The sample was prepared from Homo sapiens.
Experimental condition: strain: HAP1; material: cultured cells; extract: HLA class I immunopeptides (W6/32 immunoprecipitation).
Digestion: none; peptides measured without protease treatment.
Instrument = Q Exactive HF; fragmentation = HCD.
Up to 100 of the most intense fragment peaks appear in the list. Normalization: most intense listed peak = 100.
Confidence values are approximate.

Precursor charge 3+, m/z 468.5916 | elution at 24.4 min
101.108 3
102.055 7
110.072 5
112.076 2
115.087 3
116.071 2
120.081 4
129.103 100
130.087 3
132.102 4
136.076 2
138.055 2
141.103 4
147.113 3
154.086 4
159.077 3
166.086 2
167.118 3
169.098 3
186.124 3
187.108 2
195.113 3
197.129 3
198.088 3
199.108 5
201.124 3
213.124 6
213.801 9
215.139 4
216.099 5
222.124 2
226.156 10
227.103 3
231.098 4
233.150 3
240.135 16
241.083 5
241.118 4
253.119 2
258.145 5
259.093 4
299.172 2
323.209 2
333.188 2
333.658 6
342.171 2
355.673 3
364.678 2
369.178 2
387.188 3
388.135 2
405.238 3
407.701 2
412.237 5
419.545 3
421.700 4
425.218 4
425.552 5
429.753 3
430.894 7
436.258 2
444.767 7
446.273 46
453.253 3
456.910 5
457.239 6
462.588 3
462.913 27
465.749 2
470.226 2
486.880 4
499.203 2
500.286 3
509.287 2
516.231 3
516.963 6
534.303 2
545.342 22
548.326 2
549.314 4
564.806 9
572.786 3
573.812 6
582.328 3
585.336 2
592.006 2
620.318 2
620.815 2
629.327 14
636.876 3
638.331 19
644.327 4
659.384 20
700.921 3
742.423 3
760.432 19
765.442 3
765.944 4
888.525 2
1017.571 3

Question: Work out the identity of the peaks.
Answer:
ion	m/z
a1	101.108
imm. E	102.055
y1	132.102
y3-H2O²⁺	186.124
int(TN-H2O)	198.088
y2-H2O	215.139
int(TN)	216.099
int(EE-CO)	231.098
y2	233.150
b2-H2O	240.135
int(EE-H2O)	241.083
b2-NH3	241.118
b2	258.145
int(EE)	259.093
b6-NH3²⁺	364.678
b3-H2O	369.178
b3	387.188
int(EEE)	388.135
b7-NH3²⁺	421.700
y8-NH3²⁺	436.258
y8²⁺	444.767
y4	446.273
precursor-H2O³⁺	462.588
precursor-NH3³⁺	462.913
b4-NH3	499.203
y9-H2O²⁺	500.286
y9²⁺	509.287
b4	516.231
y5	545.342
y10-H2O²⁺	564.806
y10²⁺	573.812
y11-H2O²⁺	629.327
y11²⁺	638.331
b5	644.327
y6	659.384
y7-H2O	742.423
y7	760.432
y8	888.525
y9	1017.571

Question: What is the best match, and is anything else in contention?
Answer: KEEEKTNVGRTL
Confidence in the match: high, 99%
Other possibilities: none